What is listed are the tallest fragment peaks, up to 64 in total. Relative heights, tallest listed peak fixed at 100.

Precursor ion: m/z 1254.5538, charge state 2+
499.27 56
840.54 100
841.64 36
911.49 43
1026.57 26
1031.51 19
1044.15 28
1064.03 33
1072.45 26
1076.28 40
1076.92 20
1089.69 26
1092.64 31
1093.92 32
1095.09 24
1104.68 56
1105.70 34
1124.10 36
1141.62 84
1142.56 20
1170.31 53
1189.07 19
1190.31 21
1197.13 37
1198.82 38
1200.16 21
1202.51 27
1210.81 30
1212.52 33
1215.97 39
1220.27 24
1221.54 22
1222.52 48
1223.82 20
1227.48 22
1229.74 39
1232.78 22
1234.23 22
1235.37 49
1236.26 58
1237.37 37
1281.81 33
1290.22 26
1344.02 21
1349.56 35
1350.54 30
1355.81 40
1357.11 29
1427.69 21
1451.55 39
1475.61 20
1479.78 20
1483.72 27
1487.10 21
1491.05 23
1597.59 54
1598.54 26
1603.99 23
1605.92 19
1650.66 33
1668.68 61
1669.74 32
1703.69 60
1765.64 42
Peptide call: FSLYFM(+15.99)GYENVDDAPEDPVQR
ID confidence: 90%
Mods: oxidation on M6
Elemental formula: C112H158N26O38S
Theoretical neutral mass: 2507.0951 Da
Precursor error: -0.8 ppm
Cleavages seen: 8 of 20
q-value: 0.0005
Protein: Lactoylglutathione lyase (KP509_01G022700, A0A8T2VIW8)
Protein positions: 118-138
Order not fixed by the main ion series: F1-M6, G7-Y8, E9-V11, E16-D17, P18-R21
Annotation: 499.27 y4 | 840.54 y7 | 841.64 y7 M+1 | 911.49 y8 | 1026.57 y9 | 1141.62 y10 | 1142.56 y10 M+1 | 1349.56 b11-18 | 1483.72 y13 | 1597.59 b13 | 1598.54 b13 M+1 | 1650.66 b14-18 | 1668.68 b14 | 1669.74 b14 M+1 | 1703.69 y15 | 1765.64 b15

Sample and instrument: The origin of the sample is Ceratopteris richardii. Proteins were proteolysed with trypsin. Note that the instrument was Orbitrap Fusion. Low-resolution MS/MS; allow 0.5 m/z on fragment masses.